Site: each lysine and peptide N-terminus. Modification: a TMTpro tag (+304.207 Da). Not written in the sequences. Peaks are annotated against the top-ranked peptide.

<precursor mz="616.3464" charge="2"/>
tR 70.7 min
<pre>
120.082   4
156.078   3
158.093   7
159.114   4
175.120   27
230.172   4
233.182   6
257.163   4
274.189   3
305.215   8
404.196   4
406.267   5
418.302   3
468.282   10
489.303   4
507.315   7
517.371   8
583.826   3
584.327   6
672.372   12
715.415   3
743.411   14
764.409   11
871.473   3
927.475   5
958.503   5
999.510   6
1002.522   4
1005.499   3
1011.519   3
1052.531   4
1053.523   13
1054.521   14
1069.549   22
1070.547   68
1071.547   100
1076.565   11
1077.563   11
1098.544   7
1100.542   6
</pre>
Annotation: 120.082 = Imm-F, 158.093 = y1-NH3+, 175.120 = y1+, 257.163 = y2-NH3+, 274.189 = y2+, 305.215 = whole tag, 404.196 = int. FGAQ, 468.282 = b1+, 672.372 = b3+, 715.415 = a4+, 743.411 = b4+, 764.409 = y7+, 871.473 = b5+, 958.503 = b6+
Peptide: YFGAQSVR [99%]
Modifications: only the fixed ones; Calculated monoisotopic mass: 1230.6682 Da; Mass error: +8.2 ppm; Matched intensity: 26%; Cleavages seen: 6 of 7; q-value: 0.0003; Source protein: RNA-binding region-containing protein 3 (Rnpc3, Q3UZ01); Taxon: Mus musculus; Measured neutral mass: 1230.678 Da; Order not fixed by the main ion series: F2-G3

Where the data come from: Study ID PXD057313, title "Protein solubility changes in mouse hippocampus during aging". Organism of origin: Mus musculus. The sample: run type: fraction series; material: hippocampus; fraction: 1. Peptides were produced with trypsin as the protease. Measured on Orbitrap Exploris 480 (HCD).